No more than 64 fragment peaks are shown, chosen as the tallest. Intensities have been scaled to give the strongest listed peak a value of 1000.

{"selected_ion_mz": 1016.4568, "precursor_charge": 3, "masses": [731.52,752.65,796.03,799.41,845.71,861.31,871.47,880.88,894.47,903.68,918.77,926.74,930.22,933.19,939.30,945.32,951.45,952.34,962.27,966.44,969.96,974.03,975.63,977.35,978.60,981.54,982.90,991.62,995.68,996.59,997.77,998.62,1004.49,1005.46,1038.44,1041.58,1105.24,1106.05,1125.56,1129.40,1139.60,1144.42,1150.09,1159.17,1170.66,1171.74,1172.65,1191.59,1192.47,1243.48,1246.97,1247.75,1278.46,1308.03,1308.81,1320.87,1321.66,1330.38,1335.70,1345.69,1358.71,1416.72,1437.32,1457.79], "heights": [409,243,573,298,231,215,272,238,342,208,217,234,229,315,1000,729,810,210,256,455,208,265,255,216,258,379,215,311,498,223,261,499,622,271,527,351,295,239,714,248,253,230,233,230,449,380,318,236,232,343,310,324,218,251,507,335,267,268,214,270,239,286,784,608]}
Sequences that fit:
1. TLPSQEYFDNYVTGSGYSSGYDDLGGVR (confidence 0.90)
Mods: none
Molecular formula: C134H191N33O49
Monoisotopic mass: 3046.3468 Da
Backbone bonds with an ion: 11 of 27
Precursor neutral mass: 3046.349 Da
Marked peaks: y_7 = 731.52 | y_8 +Y = 894.47 | y_9 +G = 951.45 | y_10 +S = 1038.44 | y_11 +S = 1125.56 | y_13 +GY = 1345.69 | y_16 2+ +TGS = 796.03 | y_17 2+ +V = 845.71 | y_20 2+ +DNY = 1041.58 | b_8 = 966.44 | b_11 +DNY = 1358.71 | b_12 +V = 1457.79 | b_16 2+ = 880.88 | b_17 2+ +Y = 962.27 | b_21 2+ = 1159.17 | b_27 2+ = 1437.32 | b_14-H2O 2+ = 799.41 | b_16-H2O 2+ = 871.47 | b_21-H2O 2+ = 1150.09 | y_9 isotope = 952.34

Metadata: This sample is of Magallana gigas origin. Protease: trypsin. The fragment scans are low resolution (about ±0.5 m/z).